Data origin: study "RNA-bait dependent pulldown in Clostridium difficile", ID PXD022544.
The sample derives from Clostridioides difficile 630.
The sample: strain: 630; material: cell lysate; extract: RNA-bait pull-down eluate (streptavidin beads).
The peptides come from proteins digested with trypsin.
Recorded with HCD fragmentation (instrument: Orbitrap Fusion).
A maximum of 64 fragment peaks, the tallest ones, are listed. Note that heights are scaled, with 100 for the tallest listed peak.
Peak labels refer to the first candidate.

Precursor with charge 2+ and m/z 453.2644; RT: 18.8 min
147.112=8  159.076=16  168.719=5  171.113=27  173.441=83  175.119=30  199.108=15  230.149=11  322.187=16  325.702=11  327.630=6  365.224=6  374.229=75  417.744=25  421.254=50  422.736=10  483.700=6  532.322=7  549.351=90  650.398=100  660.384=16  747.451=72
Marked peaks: 175.119 y1, 322.187 y2, 421.254 y3, 549.351 y4, 650.398 y5, 325.702 y5++, 747.451 y6, 374.229 y6++, 417.744 y7++, 159.076 b2, 532.322 y4-NH3, 365.224 y6-H2O++, 171.113 PT-CO internal, 199.108 PT internal, 230.149 TK internal
Peptide: ASPTKVFR
Probability: 0.99
Mods: none
Calculated mass: 904.5131 Da
Bond coverage: 7 of 7
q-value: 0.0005
Organism: Clostridioides difficile
Observed mass: 904.514 Da
Order not fixed by the main ion series: none